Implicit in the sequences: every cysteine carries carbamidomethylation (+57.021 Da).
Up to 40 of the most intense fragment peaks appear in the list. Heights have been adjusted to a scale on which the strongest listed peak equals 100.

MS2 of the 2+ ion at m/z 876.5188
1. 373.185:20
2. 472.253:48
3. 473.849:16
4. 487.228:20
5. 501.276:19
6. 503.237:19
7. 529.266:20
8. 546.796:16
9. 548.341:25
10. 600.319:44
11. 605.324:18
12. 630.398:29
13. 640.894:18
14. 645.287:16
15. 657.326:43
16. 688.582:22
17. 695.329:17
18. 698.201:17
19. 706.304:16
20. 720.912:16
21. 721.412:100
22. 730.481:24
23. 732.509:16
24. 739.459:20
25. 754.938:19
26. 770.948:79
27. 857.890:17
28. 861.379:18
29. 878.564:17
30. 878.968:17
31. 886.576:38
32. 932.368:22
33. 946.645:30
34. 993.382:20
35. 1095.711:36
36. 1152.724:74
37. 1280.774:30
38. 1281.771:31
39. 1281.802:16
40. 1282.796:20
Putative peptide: VLVCGAGPIGVVSLLVAK, toss-up
Interpreted peaks: 373.185 = int LVC | 472.253 = b4 | 529.266 = b5 | 600.319 = b6 | 640.894 = y14++ | 657.326 = b7 | 720.912 = y15++ | 1095.711 = y11 | 1152.724 = y12 | 1280.774 = y14 | 1281.771 = y14 isotope

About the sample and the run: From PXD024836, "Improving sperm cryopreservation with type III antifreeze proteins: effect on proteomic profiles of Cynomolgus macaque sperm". Recorded for this sample: organism: Macaca fascicularis; material: sperm. Digestion protease: trypsin. Spectra were acquired on timsTOF Pro.